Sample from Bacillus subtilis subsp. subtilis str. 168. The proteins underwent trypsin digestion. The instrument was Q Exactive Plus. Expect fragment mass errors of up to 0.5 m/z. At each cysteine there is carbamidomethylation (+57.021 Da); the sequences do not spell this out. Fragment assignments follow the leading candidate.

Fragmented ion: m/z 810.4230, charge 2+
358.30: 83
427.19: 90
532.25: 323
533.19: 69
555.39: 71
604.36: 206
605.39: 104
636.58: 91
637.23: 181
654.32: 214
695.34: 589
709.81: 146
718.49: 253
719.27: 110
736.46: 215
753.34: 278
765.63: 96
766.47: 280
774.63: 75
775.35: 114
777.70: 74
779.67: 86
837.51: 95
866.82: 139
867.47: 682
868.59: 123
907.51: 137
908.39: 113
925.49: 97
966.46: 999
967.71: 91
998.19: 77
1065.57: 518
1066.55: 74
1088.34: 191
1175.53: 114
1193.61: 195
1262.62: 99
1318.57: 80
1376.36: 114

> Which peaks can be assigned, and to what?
{"358.30": "y3", "427.19": "b4", "532.25": "y5", "555.39": "b5", "637.23": "b6-NH3", "654.32": "b6", "695.34": "y6", "718.49": "y13++", "736.46": "b7-NH3", "753.34": "b7", "766.47": "y7", "775.35": "y14++", "837.51": "b8-NH3", "867.47": "y8", "868.59": "y8 iso1", "907.51": "b9-H2O", "925.49": "b9", "966.46": "y9", "1065.57": "y10", "1066.55": "y10 iso1", "1175.53": "b11", "1193.61": "y11", "1262.62": "b12"}

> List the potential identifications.
ALNQQVVTAYSSNPK (confidence 99%)

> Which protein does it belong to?
Putative methyl-accepting chemotaxis protein YoaH (yoaH, C0SP89), residues 117 to 131.

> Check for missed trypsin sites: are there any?
It has none.

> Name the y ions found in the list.
y3, y5, y6, y7, y8, y9, y10, y11, y13 and y14.

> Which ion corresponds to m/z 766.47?
The peak at m/z 766.47 is the ion y7, which here means the last 7 residues (AYSSNPK), charge 1+.